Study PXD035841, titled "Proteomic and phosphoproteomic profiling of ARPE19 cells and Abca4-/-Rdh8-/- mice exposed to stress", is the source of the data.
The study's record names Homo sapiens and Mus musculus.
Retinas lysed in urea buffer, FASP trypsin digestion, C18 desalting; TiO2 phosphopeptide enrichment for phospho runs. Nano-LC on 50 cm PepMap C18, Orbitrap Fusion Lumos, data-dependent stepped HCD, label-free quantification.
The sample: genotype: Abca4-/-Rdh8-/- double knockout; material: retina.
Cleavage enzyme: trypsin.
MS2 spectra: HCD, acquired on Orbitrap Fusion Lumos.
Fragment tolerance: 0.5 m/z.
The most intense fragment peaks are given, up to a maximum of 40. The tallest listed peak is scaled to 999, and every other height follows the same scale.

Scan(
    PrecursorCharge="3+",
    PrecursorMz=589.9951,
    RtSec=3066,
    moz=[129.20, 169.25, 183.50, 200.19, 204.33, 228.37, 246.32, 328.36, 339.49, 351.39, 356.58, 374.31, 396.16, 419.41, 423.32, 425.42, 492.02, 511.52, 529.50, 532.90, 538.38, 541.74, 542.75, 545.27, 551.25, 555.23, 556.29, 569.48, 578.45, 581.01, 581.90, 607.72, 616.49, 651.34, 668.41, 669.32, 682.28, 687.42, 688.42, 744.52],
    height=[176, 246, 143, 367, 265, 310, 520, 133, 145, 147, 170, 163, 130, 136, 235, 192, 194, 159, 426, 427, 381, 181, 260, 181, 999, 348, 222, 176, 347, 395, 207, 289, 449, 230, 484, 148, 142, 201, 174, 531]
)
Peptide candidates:
1. GAAQNIIPASTGAAK(carb)AVGK: 90%
PTMs: carbamylation on K15
Monoisotopic mass: 1766.9639 Da
Precursor error: -0.2 ppm
Explained intensity: 47%
Bond coverage: 12 of 18
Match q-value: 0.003
Neutral mass: 1766.963 Da
Order not fixed by the main ion series: G1-A2, N5-I6, P8-S10, A16-V17, G18-K19
Fragment assignments: 129.20 [b2+], 200.19 [b3+], 204.33 [y2+], 328.36 [b4+], 374.31 [y4+], 423.32 [y9++], 545.27 [y5+], 551.25 [y12++], 555.23 [b6+], 607.72 [y13++], 616.49 [y6+], 651.34 [b7-NH3+], 668.41 [b7+], 669.32 [b7+ isotope], 687.42 [y7+], 744.52 [y8+]